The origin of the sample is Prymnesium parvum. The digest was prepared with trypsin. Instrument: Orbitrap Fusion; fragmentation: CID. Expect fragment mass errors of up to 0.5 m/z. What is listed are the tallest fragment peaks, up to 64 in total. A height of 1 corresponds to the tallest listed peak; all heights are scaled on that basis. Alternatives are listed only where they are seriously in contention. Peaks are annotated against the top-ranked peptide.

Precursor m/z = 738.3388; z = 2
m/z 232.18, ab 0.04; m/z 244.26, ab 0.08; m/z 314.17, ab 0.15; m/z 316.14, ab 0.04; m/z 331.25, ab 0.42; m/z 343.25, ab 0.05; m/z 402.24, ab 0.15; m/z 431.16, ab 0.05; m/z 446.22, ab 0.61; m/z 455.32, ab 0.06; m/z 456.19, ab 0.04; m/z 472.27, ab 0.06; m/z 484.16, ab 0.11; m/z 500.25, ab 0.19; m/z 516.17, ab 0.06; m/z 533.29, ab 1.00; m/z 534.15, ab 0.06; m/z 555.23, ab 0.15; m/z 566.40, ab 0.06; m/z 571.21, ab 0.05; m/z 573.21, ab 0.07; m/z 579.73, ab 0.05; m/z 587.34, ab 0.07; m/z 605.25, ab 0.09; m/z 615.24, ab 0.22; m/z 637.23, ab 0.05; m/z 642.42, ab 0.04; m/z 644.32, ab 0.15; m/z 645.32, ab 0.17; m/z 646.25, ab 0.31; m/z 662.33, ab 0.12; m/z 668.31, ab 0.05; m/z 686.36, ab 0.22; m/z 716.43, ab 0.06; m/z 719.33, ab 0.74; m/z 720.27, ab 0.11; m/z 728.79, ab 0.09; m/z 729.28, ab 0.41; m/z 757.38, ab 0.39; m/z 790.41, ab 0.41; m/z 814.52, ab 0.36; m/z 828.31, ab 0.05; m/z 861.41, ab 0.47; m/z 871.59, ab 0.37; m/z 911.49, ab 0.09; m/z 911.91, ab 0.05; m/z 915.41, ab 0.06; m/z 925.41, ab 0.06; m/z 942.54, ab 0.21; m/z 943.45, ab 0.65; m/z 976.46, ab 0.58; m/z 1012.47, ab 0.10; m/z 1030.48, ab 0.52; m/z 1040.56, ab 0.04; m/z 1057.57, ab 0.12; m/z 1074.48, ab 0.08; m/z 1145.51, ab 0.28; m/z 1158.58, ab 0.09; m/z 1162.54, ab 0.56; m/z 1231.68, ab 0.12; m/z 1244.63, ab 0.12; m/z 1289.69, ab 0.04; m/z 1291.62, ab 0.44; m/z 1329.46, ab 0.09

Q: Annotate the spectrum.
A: 331.25 = y3+, 446.22 = y4+, 533.29 = y5+, 719.33 = y6+, 790.41 = y7+, 861.41 = y8+, 431.16 = y8++, 976.46 = y9+, 1162.54 = y10+, 1291.62 = y11+, 646.25 = y11++, 314.17 = b3+, 500.25 = b4+, 615.24 = b5+, 686.36 = b6+, 757.38 = b7+, 943.45 = b8+, 1030.48 = b9+, 1145.51 = b10+, 1329.46 = b12+, 516.17 = y5-NH3+, 668.31 = b6-H2O+, 925.41 = b8-H2O+, 1012.47 = b9-H2O+, 472.27 = a4+, 587.34 = a5+, 915.41 = a8+, 729.28 = p-H2O++, 534.15 = y5+ M+1, 720.27 = y6+ M+1

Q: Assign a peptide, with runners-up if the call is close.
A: AIEWDAAWSDPSK (0.99)